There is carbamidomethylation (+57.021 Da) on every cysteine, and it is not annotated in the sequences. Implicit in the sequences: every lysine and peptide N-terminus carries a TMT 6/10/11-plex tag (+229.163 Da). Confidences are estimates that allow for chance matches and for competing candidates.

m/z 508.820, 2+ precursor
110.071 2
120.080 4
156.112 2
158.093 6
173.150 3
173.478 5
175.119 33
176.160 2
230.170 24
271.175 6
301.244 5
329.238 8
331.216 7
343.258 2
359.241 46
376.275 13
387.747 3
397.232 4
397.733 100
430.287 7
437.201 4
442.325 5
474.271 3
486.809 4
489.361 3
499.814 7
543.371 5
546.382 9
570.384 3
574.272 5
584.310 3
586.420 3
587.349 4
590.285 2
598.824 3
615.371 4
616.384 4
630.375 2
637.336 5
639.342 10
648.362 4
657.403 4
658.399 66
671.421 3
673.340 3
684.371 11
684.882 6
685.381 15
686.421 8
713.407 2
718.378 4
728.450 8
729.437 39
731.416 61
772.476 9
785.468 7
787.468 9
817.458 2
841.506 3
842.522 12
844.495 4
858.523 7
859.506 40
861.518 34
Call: TVLDAIR
Probability correct: 98%
Modified residues: only the fixed ones
Chemical formula: C42[13C]4H82N11[15N]O13
Monoisotopic mass: 1015.6229 Da
Explained intensity: 37%
Bond coverage: 6 of 6
Observed mass: 1015.625 Da
Order taken from the database: none
Fragment assignments:
y1-NH3 158.09
y1 175.12
whole tag 230.17
y2-NH3 271.18
b1 331.22
y3 359.24
b2 430.29
y4 474.27
prec-H2O 2+ 499.81
b3 543.37
y5 587.35
b4 658.40
y6 686.42
b5 729.44
b6 842.52

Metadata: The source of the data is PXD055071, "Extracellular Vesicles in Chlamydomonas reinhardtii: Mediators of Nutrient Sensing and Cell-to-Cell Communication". The sample is from Chlamydomonas reinhardtii. The sample: material: extracellular vesicles from culture medium. Protease used: trypsin. Spectra from Orbitrap Fusion, fragmentation method HCD.